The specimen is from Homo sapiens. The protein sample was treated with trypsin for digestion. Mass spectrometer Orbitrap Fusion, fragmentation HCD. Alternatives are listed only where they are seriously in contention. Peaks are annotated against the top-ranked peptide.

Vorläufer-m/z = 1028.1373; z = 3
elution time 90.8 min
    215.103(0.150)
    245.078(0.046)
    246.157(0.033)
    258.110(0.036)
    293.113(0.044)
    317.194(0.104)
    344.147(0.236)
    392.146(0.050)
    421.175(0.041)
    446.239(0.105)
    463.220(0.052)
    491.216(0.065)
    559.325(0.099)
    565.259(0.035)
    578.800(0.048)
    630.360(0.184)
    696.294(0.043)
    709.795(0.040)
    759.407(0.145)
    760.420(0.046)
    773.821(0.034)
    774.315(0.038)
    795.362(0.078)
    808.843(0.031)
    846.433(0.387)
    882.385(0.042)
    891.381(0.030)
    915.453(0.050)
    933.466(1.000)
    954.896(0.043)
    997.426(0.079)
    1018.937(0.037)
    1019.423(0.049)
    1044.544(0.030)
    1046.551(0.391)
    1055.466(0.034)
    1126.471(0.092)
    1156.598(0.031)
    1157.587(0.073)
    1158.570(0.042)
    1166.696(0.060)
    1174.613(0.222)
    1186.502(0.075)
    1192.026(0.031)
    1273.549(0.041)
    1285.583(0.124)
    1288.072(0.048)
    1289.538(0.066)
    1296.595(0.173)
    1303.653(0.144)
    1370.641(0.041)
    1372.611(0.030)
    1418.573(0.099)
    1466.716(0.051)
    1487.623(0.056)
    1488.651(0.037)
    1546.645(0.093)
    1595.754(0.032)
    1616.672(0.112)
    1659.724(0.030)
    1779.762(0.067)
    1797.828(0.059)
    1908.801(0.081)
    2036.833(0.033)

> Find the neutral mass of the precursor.
M = (m/z − 1.00728) × 3 = 3081.390 Da.

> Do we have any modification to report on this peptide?
Yes, list carbamidomethylation on C7.

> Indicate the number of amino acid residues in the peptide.
27 residues.

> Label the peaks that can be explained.
215.103 -> b2; 245.078 -> DE internal; 246.157 -> y2; 258.110 -> EQ internal; 293.113 -> EY internal; 317.194 -> y3; 344.147 -> b3; 392.146 -> DEF internal; 421.175 -> YEQ internal; 446.239 -> y4; 463.220 -> a4; 491.216 -> b4; 559.325 -> y5; 565.259 -> PLC(+57.02)GH internal; 578.800 -> y11-H2O++; 630.360 -> y6; 696.294 -> PLC(+57.02)GHM internal; 759.407 -> y7; 808.843 -> b14++; 846.433 -> y8; 915.453 -> y9-H2O; 933.466 -> y9; 954.896 -> b16++; 1018.937 -> b17++; 1046.551 -> y10; 1055.466 -> b9; 1156.598 -> y11-H2O; 1157.587 -> y11-NH3; 1174.613 -> y11; 1186.502 -> b10; 1285.583 -> b11; 1288.072 -> y23-NH3++; 1296.595 -> y23++; 1303.653 -> y12; 1372.611 -> b12; 1466.716 -> y13; 1487.623 -> b13; 1595.754 -> y14; 1616.672 -> b14; 1779.762 -> b15; 1797.828 -> y16; 1908.801 -> b16; 2036.833 -> b17

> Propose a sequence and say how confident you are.
VDEFPLC(+57.02)GHMVSDEYEQLSSEALEAAR, 0.99

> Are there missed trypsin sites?
None.